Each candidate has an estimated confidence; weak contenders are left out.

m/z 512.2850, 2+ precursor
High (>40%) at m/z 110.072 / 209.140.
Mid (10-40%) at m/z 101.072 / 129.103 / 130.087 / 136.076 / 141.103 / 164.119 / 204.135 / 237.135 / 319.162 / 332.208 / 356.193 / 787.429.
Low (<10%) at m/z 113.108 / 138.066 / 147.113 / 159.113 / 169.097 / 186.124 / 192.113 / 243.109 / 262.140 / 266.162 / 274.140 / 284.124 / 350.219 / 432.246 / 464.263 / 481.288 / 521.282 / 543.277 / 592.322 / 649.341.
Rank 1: HVLNQID[Carbamidomethyl]K, probability 0.70
Precursor neutral mass: 1022.555 Da
Fragment assignments: 147.11: y1; 319.16: y2; 432.25: y3; 787.43: y6; 237.14: b2; 350.22: b3; 464.26: b4; 592.32: b5; 129.10: y1-H2O; 130.09: y1-NH3; 543.28: y4-NH3; 332.21: b3-H2O; 209.14: a2; 243.11: int(NQ); 356.19: int(LNQ); 101.07: immonium Q; 110.07: immonium H

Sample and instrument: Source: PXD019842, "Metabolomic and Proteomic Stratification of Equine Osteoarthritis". Sample species: Equus caballus. Sample conditions: material: synovial fluid; extract: native (no depletion). Protease: trypsin. The measurements were made on Q Exactive.